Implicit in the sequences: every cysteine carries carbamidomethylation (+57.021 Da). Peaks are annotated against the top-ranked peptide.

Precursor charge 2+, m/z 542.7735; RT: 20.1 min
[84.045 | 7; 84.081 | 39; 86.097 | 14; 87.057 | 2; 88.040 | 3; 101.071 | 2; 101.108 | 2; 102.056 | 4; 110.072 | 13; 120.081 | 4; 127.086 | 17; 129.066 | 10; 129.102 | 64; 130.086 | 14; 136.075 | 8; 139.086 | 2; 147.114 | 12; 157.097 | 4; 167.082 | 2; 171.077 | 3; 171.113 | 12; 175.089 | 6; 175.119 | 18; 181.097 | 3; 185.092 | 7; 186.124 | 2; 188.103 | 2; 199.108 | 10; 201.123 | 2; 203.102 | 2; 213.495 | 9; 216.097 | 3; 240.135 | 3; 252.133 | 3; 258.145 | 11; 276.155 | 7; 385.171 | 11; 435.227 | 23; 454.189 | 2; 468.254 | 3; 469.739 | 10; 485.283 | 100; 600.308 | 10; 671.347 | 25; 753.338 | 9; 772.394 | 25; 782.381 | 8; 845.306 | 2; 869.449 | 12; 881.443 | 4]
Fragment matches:
485.283	y4
772.394	y7
671.347	y6
435.227	y8++
175.119	y1
869.449	y8
171.113	int. PT-CO
385.171	int. PTAD
199.108	int. PT
469.739	y9-H2O++
129.066	b2
600.308	y5
185.092	int. SP
157.097	int. SP-CO
468.254	y4-NH3
181.097	int. PT-H2O
88.040	imm(D)
216.097	b3
101.071	a2
167.082	int. SP-H2O
188.103	a3
87.057	imm(N)
What it could be:
* AGSPTADPNVR, 99%
Elemental formula: C44H73N15O17; Monoisotopic mass: 1083.5309 Da; Mass error: +1.4 ppm; Share of listed intensity explained: 52%; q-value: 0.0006; Source protein: Growth factor receptor-bound protein 2 (DPMN_030915, A0A9D4RHJ1); Protein positions: 162-172; Organism: Dreissena polymorpha; Observed mass: 1083.532 Da; Order not fixed by the main ion series: A1-G2, P8-V10

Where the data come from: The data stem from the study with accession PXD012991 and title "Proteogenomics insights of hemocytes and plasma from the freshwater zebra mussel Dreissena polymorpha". The origin of the sample is Dreissena polymorpha. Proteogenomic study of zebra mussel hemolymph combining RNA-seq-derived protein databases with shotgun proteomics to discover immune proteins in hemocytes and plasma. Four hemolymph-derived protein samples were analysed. The protein sample was treated with trypsin for digestion. Analysis was carried out on Q Exactive.